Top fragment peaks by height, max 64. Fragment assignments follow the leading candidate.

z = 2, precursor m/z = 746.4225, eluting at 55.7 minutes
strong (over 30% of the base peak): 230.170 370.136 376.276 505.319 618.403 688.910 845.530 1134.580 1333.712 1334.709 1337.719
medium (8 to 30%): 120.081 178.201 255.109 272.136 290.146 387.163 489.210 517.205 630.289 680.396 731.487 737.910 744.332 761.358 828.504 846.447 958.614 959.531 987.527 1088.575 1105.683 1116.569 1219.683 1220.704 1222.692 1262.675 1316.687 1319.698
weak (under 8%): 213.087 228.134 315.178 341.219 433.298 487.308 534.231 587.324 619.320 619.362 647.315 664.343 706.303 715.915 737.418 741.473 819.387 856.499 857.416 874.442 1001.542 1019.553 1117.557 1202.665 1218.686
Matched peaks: 376.276 = y1+, 505.319 = y2+, 618.403 = y3+, 731.487 = y4+, 845.530 = y5+, 958.614 = y6+, 1105.683 = y7+, 1220.704 = y8+, 688.910 = y9++, 272.136 = b2+, 387.163 = b3+, 534.231 = b4+, 647.315 = b5+, 761.358 = b6+, 874.442 = b7+, 987.527 = b8+, 1116.569 = b9+, 487.308 = y2-H2O+, 828.504 = y5-NH3+, 680.396 = y9-NH3++, 255.109 = b2-NH3+, 370.136 = b3-NH3+, 517.205 = b4-NH3+, 630.289 = b5-NH3+, 744.332 = b6-NH3+, 857.416 = b7-NH3+, 619.320 = a5+, 846.447 = a7+, 959.531 = a8+, 1088.575 = a9+, 737.418 = prec-H2O++, 737.910 = prec-NH3++, 228.134 = int(LN), 341.219 = int(LNL), 120.081 = F immonium, 230.170 = cleaved tag
Candidates:
#1 DRDFLNLLEK(tmt), near certain
Chemical formula: C64[13C]4H111N16[15N]O20
Mass error: +0.6 ppm
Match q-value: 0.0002
Protein: Cytochrome P450 2C54 (Cyp2c54, Q6XVG2)
Location: 191-200
Order not fixed by the main ion series: none

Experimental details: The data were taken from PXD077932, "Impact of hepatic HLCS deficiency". This sample is of Mus musculus origin. The sample: run type: fraction series; material: liver; genotype: Hlcs floxed; time: 24 h fasted; tmt mix: eGFP-injected control and iCre-injected Hlcs liver knockout; fraction: 2. The protein sample was treated with trypsin for digestion. Instrument and fragmentation method: Orbitrap Fusion Lumos, HCD.